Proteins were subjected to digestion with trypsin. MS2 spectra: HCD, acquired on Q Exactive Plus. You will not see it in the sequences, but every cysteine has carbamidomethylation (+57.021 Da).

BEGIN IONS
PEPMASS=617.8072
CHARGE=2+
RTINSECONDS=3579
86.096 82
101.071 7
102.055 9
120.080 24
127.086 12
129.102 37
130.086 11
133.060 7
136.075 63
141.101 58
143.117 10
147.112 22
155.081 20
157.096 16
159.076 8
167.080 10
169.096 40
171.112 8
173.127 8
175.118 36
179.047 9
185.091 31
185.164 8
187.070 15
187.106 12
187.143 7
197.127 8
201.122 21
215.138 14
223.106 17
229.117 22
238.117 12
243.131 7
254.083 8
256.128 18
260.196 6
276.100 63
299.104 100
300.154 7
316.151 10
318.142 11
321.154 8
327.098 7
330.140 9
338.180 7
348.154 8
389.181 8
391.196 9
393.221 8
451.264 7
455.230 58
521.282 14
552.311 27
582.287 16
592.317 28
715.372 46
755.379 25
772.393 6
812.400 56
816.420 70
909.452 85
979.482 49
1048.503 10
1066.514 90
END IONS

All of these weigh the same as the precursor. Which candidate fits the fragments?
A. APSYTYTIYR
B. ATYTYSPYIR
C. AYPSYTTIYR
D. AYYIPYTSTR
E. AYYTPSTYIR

Pick A, APSYTYTIYR. b and y ions that find a matching peak: 11 for A, 3 for B, 6 for C, 2 for D and 4 for E.

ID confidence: confident, 99%
Fragment ions: y1 at 175.118; y2 at 338.180; y3 at 451.264; y4 at 552.311; y5 at 715.372; y6 at 816.420; y7 at 979.482; y8 at 1066.514; y9++ at 582.287; b2 at 169.096; b3 at 256.128; y2-NH3 at 321.154; y8-H2O at 1048.503; b3-H2O at 238.117; a2 at 141.101; internal-PS-CO at 157.096; internal-PS-H2O at 167.080; internal-PS at 185.091; internal-TI-CO at 187.143; internal-TI-H2O at 197.127; internal-TI at 215.138; internal-PSY-H2O at 330.140; internal-PSY at 348.154; imm L/I at 86.096; imm Y at 136.075